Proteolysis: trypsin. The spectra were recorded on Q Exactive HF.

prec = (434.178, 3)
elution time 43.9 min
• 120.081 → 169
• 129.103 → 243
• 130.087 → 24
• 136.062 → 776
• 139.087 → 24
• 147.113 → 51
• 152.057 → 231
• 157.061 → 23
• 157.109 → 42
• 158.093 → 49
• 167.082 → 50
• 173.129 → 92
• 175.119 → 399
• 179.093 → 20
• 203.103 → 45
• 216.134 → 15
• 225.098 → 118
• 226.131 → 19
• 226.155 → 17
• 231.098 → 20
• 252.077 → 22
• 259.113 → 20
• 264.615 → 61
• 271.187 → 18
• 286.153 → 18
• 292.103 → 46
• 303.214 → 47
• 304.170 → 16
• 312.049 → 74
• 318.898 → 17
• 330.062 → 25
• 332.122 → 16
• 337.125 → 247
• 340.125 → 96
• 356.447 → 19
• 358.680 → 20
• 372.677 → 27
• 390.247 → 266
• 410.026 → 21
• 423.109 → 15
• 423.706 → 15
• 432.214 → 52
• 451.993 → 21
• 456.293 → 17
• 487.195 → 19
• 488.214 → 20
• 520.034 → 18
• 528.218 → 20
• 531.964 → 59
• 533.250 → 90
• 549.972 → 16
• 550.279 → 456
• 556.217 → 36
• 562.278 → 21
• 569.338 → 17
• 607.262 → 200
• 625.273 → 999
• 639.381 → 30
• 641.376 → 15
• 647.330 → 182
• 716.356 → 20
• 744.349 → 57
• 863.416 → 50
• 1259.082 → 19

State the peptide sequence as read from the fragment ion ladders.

The precursor m/z of 434.178 at charge 3+ translates to a neutral mass of 1299.512 Da.

y ions in order from the C-terminus, measured from water plus a proton (19.018):
y1 175.119: +156.101 = R
y2 303.214: +128.095 = K
y3 390.247: +87.033 = S
y4 550.279: +160.032 = C(+57.02)
y5 647.330: +97.051 = P
The whole peptide (MH+) lies 653.19 above the last y ion, matching residues left unassigned

The b series is read from the N-terminus and starts from a proton (1.007):
b2 225.098: +224.091 = a gap that fits H + S (order open)
b3 340.125: +115.027 = D
b4 487.195: +147.070 = F

Between the cleavages of b 487.195 and y 647.330, by the precursor mass: 167.00 = S(+79.97)

Sequence with mass gaps: <224.091>DFS(+79.97)PC(+57.02)SKR.

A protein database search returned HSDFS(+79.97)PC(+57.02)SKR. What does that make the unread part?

224.091: HS, 224.091 by calculation
Peptide mass: 1299.507 Da (calculated).

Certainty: 99%
Fragment matches:
175.119 y1
303.214 y2
390.247 y3
550.279 y4
647.330 y5
225.098 b2
340.125 b3
487.195 b4
157.109 y1-H2O
158.093 y1-NH3
533.250 y4-NH3
716.356 y6-H3PO4
358.680 y6-H3PO4 2+
863.416 y7-H3PO4
432.214 y7-H3PO4 2+
556.217 b5-H3PO4
120.081 imm(F)